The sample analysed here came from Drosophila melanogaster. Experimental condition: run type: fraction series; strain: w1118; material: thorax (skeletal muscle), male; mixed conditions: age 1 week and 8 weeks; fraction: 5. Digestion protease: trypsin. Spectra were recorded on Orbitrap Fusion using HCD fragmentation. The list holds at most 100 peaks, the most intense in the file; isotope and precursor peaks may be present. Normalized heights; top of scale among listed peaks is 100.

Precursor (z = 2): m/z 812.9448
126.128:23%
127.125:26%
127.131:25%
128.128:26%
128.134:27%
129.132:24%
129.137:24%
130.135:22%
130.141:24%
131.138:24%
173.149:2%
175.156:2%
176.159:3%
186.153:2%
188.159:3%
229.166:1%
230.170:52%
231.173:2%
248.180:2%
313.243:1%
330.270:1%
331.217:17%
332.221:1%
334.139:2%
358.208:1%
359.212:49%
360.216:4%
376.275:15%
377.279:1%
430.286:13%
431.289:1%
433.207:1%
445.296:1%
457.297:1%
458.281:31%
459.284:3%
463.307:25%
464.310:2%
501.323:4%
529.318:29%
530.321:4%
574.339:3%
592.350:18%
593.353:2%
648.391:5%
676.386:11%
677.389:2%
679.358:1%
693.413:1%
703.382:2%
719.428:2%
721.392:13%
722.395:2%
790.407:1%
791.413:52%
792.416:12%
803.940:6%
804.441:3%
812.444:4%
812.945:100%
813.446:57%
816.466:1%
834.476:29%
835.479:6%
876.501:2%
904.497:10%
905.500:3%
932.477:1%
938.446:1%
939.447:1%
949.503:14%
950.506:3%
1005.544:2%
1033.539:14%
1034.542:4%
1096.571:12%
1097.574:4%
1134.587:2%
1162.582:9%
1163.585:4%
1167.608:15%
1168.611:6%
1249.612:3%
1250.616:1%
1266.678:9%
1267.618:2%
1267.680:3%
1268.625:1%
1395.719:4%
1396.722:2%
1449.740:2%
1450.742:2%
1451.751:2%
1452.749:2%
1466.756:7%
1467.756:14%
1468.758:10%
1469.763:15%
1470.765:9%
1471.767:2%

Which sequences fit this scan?
(+229.16)-EVAFDLEESK(+229.16)
Match confidence: 0.99

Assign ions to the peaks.
812.945: p^2; 813.446: p^2+i; 791.413: b5; 230.170: whole tag; 359.212: b1; 458.281: b2; 529.318: b3; 834.476: y5; 128.134: reporter; 128.128: reporter; 127.125: reporter; 127.131: reporter; 463.307: y2; 131.138: reporter; 129.137: reporter; 129.132: reporter; 130.141: reporter; 126.128: reporter; 130.135: reporter; 592.350: y3; 331.217: a1; 1167.608: y8; 376.275: y1; 1033.539: b7; 949.503: y6; 721.392: y4; 430.286: a2; 1096.571: y7; 792.416: b5+i; 676.386: b4; 904.497: b6; 1162.582: b8; 1266.678: y9; 803.940: p-H2O^2; 835.479: y5+i; 1168.611: y8+i; 648.391: a4; 1097.574: y7+i; 501.323: a3; 1034.542: b7+i; 530.321: b3+i; 360.216: b1+i; 1163.585: b8+i; 950.506: y6+i; 459.284: b2+i; 905.500: b6+i; 1267.680: y9+i; 804.441: p-H2O^2+i; 1249.612: b9; 574.339: y3-H2O; 722.395: y4+i; 703.382: y4-H2O; 464.310: y2+i; 1005.544: a7; 593.353: y3+i; 334.139: internal-AFD; 677.389: b4+i; 231.173: whole tag+i; 1134.587: a8; 876.501: a6; 1250.616: b9+i; 377.279: y1+i; 433.207: internal-VAFD; 431.289: a2+i; 332.221: a1+i; 816.466: y5-H2O; 445.296: y2-H2O; 932.477: y6-NH3

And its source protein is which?
AMP deaminase (AMPdeam, X2JEY5), residues 453 to 462; it is shared, with other genes numbering 2.